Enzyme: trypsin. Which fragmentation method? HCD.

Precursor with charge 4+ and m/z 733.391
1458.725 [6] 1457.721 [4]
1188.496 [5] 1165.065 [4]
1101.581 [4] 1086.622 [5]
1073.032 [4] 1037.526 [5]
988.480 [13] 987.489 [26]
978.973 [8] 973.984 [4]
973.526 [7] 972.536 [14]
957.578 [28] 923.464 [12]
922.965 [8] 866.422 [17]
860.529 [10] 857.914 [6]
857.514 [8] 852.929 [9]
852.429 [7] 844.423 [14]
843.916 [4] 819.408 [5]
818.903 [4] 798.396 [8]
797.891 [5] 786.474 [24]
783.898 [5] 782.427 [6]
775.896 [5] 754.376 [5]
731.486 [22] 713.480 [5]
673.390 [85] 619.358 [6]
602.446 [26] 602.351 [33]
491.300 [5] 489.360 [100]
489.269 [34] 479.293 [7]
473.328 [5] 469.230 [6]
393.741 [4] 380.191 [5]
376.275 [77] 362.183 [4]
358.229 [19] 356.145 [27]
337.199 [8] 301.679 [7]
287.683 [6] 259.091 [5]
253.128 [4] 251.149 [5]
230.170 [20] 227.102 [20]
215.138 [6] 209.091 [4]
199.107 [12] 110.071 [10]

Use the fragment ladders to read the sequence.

Precursor record: m/z 733.391 | charge 4+ | neutral mass 2929.535 Da.

y ladder as read from the C-terminus, with water plus a proton (19.018) as the base:
y1 376.275: +357.257 = K(+229.16)
y2 489.360: +113.085 = L/I
y3 602.446: +113.086 = L/I
y4 731.486: +129.040 = E
y5 860.529: +129.043 = E
y6 957.578: +97.049 = P
y7 1086.622: +129.044 = E
Spacing between the final y ion and MH+: 1843.92 = a gap of unknown composition

b ions read from the N-terminal end; the starting point is a proton (1.007):
b1 358.229: +357.222 = Q with the terminal +229.16
b2 489.269: +131.040 = M
b3 602.351: +113.082 = L/I
b4 673.390: +71.039 = A
b5 786.474: +113.084 = L/I
b6 857.514: +71.040 = A
b7 972.536: +115.022 = D
b8 1101.581: +129.045 = E
b(n) 1457.721: +356.140 = a gap of unknown composition

Given the precursor mass, the b ion at 1457.721 and the y ion at 1086.622 break bonds that are 387.21 apart: a gap of unknown composition

Reading, N- to C-terminus: [+229.1629]-QMLALADE<356.140><387.21>EPEELLK[+229.1629] (unresolved stretches are given as masses). Any L could be I.

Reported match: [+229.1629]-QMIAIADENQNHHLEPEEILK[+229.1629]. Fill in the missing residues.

Gap 356.140 -> NQN (356.144)
Gap 387.21 -> HHL (387.202)
Peptide mass: 2929.537 Da (calculated).

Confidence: 99%
Peaks accounted for:
mz,ion
110.071,immonium H
199.107,internal EP-CO
209.091,internal EP-H2O
227.102,internal EP
230.170,whole tag
251.149,internal HL
259.091,internal EE
356.145,internal EPE
358.229,b1
362.183,internal HLE-H2O
376.275,y1
380.191,internal HLE
469.230,internal LEPE
479.293,y6(2+)
489.269,b2
489.360,y2
602.351,b3
602.446,y3
673.390,b4
713.480,y4-H2O
731.486,y4
786.474,b5
797.891,b12(2+)
798.396,b12(2+) isotope
852.429,b20(3+)
857.514,b6
857.914,b13-NH3(2+)
860.529,y5
866.422,b13(2+)
922.965,b14(2+)
923.464,b14(2+) isotope
957.578,y6
972.536,b7
978.973,b15-NH3(2+)
987.489,b15(2+)
1037.526,y15(2+)
1073.032,y16(2+)
1086.622,y7
1101.581,b8
1165.065,b18(2+)
1457.721,b11
1458.725,b11 isotope